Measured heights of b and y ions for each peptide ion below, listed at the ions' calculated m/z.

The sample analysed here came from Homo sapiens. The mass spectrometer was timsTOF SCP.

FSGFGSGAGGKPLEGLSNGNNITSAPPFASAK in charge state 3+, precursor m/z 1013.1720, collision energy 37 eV
> 292.129,881 <b3>
> 305.182,587 <y3>
> 376.219,459 <y4>
> 711.310,174 <b8>
> 717.393,1000 <y7>
> 788.430,440 <y8>
> 875.462,110 <y9>
> 976.510,651 <y10>
> 1161.062,358 <b25(2+)>

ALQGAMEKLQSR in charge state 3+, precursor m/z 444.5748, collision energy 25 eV
> 262.151,180 <y2>
> 316.198,419 <y5(2+)>
> 390.210,235 <y3>
> 446.239,290 <y7(2+)>
> 481.758,309 <y8(2+)>
> 503.294,300 <y4>
> 510.269,295 <y9(2+)>
> 574.298,1000 <y10(2+)>
> 631.389,323 <y5>
> 760.431,147 <y6>
> 891.472,55 <y7>
> 1019.530,147 <y9>

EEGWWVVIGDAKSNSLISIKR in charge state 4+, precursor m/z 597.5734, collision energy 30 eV
> 303.214,627 <y2>
> 316.114,518 <b3>
> 365.253,782 <y6(2+)>
> 416.298,646 <y3>
> 502.193,536 <b4>
> 503.330,982 <y4>
> 573.354,382 <y10(2+)>
> 608.872,582 <y11(2+)>
> 616.414,882 <y5>
> 688.273,409 <b5>
> 694.896,764 <y13(2+)>
> 729.498,209 <y6>
> 751.438,736 <y14(2+)>
> 787.341,436 <b6>
> 800.973,1000 <y15(2+)>
> 816.530,173 <y7>
> 850.507,682 <y16(2+)>
> 886.436,91 <b16(2+)>
> 943.547,191 <y17(2+)>
> 1017.605,809 <y9>

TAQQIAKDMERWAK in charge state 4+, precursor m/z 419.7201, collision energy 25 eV
> 468.224,891 <y7(2+)>
> 532.271,802 <y8(2+)>
> 560.330,426 <y4>
> 567.790,693 <y9(2+)>
> 624.332,584 <y10(2+)>
> 688.361,921 <y11(2+)>
> 689.373,446 <y5>
> 820.413,1000 <y6>
> 935.440,555 <y7>

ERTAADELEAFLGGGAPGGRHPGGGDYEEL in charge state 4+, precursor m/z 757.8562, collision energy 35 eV
> 387.175,563 <b7(2+)>
> 387.199,1000 <b3>
> 390.187,383 <y3>
> 443.717,479 <b8(2+)>
> 458.236,551 <b4>
> 508.238,287 <b9(2+)>
> 529.273,126 <b5>
> 543.757,389 <b10(2+)>
> 615.281,281 <y11(2+)>
> 617.291,611 <b11(2+)>
> 643.792,275 <y12(2+)>
> 644.300,311 <b6>
> 668.277,341 <y5>
> 720.829,461 <y14(2+)>
> 725.299,311 <y6>
> 730.854,216 <b14(2+)>
> 756.347,353 <y15(2+)>
> 759.365,293 <b15(2+)>
> 773.342,479 <b7>
> 784.858,473 <y16(2+)>
> 813.369,659 <y17(2+)>
> 839.342,150 <y8>
> 841.880,754 <y18(2+)>
> 843.410,263 <b17(2+)>
> 886.427,150 <b8>
> 898.422,281 <y19(2+)>
> 936.395,120 <y9>
> 971.956,335 <y20(2+)>
> 1007.474,174 <y21(2+)>
> 1015.469,335 <b9>
> 1086.506,234 <b10>
> 1233.575,383 <b11>

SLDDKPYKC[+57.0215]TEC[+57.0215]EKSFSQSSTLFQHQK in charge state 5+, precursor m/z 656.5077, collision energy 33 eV
> 275.171,406 <y2>
> 400.724,867 <y6(2+)>
> 412.230,636 <y3>
> 451.248,902 <y7(2+)>
> 474.245,266 <b8(2+)>
> 494.764,482 <y8(2+)>
> 540.289,357 <y4>
> 559.272,497 <b5>
> 656.325,392 <b6>
> 669.306,385 <b11(2+)>
> 687.357,1000 <y5>
> 749.321,665 <b12(2+)>
> 762.876,154 <y13(2+)>
> 800.441,406 <y6>
> 901.489,287 <y7>
> 947.483,357 <b8>
> 971.460,448 <y16(2+)>
> 1075.553,245 <y9>

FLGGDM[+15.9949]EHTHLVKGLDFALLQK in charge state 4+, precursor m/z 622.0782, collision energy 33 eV
> 261.160,483 <b2>
> 275.171,558 <y2>
> 318.181,567 <b3>
> 388.255,575 <y3>
> 417.740,1000 <y7(2+)>
> 501.340,617 <y4>
> 571.240,750 <b10(2+)>
> 572.377,400 <y5>
> 672.916,675 <y12(2+)>
> 719.445,350 <y6>
> 834.472,400 <y7>
> 925.020,600 <y16(2+)>
> 947.556,92 <y8>
> 1004.578,317 <y9>

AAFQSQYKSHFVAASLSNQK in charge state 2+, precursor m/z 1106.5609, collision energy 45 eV
> 275.171,561 <y2>
> 476.246,337 <y4>
> 505.241,1000 <b5>
> 589.330,428 <y5>
> 818.437,479 <y8>
> 917.505,388 <y9>

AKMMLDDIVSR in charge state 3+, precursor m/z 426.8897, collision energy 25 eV
> 262.151,1000 <y2>
> 331.180,483 <b3>
> 361.219,670 <y3>
> 589.330,626 <y5>
> 704.357,725 <y6>

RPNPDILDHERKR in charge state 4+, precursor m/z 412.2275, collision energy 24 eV
> 254.161,584 <b2>
> 303.214,356 <y2>
> 363.212,653 <y5(2+)>
> 368.204,960 <b3>
> 420.725,574 <y6(2+)>
> 465.257,376 <b4>
> 477.267,1000 <y7(2+)>
> 533.809,990 <y8(2+)>
> 580.284,426 <b5>
> 588.358,287 <y4>
> 591.323,564 <y9(2+)>